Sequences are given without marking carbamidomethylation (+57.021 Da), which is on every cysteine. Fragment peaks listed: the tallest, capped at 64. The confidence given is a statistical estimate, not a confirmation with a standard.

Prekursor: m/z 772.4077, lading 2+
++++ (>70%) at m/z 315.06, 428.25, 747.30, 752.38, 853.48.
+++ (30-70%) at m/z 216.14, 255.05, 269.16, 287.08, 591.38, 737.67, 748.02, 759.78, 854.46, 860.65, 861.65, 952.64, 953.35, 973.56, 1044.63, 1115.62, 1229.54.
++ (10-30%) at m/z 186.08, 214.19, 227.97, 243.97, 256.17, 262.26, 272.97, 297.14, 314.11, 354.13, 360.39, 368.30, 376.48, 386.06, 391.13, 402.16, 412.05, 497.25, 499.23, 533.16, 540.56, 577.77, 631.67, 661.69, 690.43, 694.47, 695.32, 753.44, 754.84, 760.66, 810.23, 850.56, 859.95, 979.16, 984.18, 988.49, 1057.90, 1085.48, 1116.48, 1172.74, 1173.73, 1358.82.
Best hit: GQSVQALIGAIDSER
Assignment confidence: 99%
Also possible: -
Modified residues: none
Elemental formula: C64H110N20O24
Monoisotopic mass: 1542.8002 Da
Precursor error: +0.4 ppm
Intensity explained: 26%
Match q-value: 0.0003
Neutral mass: 1542.801 Da
Residues whose order the peaks leave open: G1-Q2, A10-D12, S13-R15
Labelled peaks:
391.13  y3
690.43  y6
747.30  y7
860.65  y8
973.56  y9
1044.63  y10
1172.74  y11
1358.82  y13
186.08  b2
272.97  b3
255.05  b3-18
354.13  b4-18
861.65  y8 iso1
1173.73  y11 iso1

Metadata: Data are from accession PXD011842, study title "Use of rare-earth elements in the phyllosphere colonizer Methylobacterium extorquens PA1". Sample origin: Methylorubrum extorquens PA1. Cells lysed in 8 M urea by sonication, reduced with TCEP, alkylated with iodoacetamide, trypsin-digested, C18-desalted; nanoLC on a 50 cm EASY-Spray C18 column, Orbitrap Fusion DDA top-speed with HCD and ion-trap MS2. Conditions of this sample: strain: PA1; material: bacterial cells; setting: in planta (Arabidopsis thaliana phyllosphere). Peptides were generated by digestion with trypsin. Fragmentation: HCD; instrument: Orbitrap Fusion. The fragment scans are low resolution (about ±0.5 m/z).